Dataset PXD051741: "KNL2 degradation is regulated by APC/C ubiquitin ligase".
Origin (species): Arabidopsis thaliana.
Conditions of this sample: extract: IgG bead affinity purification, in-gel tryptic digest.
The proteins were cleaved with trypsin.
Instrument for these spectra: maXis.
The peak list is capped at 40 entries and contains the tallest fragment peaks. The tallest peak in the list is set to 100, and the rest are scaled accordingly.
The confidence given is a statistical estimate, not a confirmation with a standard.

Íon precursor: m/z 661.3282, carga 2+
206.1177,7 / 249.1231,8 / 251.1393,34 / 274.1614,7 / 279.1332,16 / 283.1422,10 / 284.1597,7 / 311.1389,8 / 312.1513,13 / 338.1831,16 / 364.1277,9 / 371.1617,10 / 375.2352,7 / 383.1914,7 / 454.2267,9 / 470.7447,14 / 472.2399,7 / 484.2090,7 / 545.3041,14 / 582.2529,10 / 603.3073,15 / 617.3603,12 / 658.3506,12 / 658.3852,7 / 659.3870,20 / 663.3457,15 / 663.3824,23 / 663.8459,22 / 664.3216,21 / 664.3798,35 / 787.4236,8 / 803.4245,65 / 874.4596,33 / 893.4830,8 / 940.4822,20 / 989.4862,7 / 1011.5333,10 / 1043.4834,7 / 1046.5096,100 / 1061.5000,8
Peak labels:
- 283.14: a2
- 311.14: b2
- 375.24: y3
- 470.74: y8 2+
- 617.36: y5
- 803.42: y7
- 940.48: y8
Likeliest peptide: FYAHGEIESIR, probability 99%
Molecular formula: C60H88N16O18
Matched intensity: 20%
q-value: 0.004
Observed mass: 1320.642 Da
Specificity: one end was not made by the enzyme
Order not fixed by the main ion series: F1-Y2, G5-E6, I7-E8, S9-R11